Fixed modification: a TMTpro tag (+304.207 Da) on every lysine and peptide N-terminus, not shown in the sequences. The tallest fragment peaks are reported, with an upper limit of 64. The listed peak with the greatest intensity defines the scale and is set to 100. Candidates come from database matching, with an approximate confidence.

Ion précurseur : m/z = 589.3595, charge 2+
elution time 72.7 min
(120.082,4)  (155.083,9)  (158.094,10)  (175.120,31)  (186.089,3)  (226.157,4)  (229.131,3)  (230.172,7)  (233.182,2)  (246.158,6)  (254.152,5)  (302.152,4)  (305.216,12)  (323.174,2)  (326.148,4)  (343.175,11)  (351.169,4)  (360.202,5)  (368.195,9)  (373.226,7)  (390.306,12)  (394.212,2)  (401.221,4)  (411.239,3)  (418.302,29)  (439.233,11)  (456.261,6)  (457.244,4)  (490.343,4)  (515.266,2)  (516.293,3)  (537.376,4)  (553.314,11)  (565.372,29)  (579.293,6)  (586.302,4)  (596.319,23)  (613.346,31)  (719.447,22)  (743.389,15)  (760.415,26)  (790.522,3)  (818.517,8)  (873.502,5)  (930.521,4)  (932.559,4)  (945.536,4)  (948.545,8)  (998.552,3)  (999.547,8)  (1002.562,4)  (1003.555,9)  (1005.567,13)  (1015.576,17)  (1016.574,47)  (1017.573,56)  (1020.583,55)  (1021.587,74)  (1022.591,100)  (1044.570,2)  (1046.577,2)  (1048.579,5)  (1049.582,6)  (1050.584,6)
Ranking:
1) IFPGVNAR (99%)
Formula: C48[13C]7H89N13[15N]2O13
Explained intensity: 39%
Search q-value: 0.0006
Measured neutral mass: 1176.704 Da
Order not shown by the fragments: none
Peak labels: 175.120 (y1+), 246.158 (y2+), 360.202 (y3+), 516.293 (y5+), 613.346 (y6+), 760.415 (y7+), 418.302 (b1+), 565.372 (b2+), 719.447 (b4+), 818.517 (b5+), 932.559 (b6+), 158.094 (y1-NH3+), 229.131 (y2-NH3+), 343.175 (y3-NH3+), 596.319 (y6-NH3+), 743.389 (y7-NH3+), 390.306 (a1+), 537.376 (a2+), 790.522 (a5+), 254.152 (internal PGV), 302.152 (internal FPG), 368.195 (internal PGVN), 401.221 (internal FPGV), 439.233 (internal PGVNA), 120.082 (imm. F), 305.216 (tag ion)

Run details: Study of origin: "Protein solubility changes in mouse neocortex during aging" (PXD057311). The sample analysed here came from Mus musculus. Sample conditions: run type: fraction series; material: neocortex; fraction: basic pH fraction 20. The protease used was trypsin. The fragmentation method was HCD, and the measurements were made on Orbitrap Exploris 480.